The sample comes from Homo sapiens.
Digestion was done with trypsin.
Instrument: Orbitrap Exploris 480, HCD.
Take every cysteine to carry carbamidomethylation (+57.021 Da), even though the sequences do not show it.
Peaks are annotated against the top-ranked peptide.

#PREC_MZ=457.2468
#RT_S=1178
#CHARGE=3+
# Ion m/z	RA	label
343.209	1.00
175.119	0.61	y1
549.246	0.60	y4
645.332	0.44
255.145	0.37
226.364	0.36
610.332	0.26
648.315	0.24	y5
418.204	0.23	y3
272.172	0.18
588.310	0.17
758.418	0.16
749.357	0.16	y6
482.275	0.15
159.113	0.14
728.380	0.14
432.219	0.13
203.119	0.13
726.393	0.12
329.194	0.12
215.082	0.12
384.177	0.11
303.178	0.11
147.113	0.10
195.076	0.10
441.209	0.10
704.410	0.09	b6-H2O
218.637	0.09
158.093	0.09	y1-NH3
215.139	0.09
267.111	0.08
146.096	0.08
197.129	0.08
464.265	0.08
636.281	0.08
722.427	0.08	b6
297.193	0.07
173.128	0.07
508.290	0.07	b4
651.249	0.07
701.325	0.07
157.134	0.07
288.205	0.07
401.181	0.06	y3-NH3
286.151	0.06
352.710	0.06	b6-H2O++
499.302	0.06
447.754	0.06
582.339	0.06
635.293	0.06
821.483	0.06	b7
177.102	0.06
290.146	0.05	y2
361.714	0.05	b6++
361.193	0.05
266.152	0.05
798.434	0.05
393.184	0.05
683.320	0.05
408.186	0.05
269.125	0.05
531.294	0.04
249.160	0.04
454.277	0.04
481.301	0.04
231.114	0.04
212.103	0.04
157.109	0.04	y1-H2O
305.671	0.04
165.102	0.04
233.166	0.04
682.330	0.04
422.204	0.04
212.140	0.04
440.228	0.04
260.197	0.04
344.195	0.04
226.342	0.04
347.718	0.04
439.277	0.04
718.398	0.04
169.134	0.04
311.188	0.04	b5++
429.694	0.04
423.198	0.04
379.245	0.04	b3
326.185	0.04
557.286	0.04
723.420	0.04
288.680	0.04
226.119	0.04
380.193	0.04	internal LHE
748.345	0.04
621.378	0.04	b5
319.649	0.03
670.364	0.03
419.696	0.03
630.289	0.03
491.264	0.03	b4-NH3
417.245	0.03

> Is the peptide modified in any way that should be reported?
Negative.

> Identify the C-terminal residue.
Arginine [R].

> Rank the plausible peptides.
* KLHELTVMQDR [99%]

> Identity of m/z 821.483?
m/z: 821.483 | Ion: b7 | Description: the first 7 residues (KLHELTV), charge 1+

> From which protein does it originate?
Kinesin-1 heavy chain (KIF5B, P33176), residues 764 to 774.

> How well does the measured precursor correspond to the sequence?
We calculate m/z 457.2467, so the error is +0.1 ppm.

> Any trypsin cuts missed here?
The count is 1, after K1.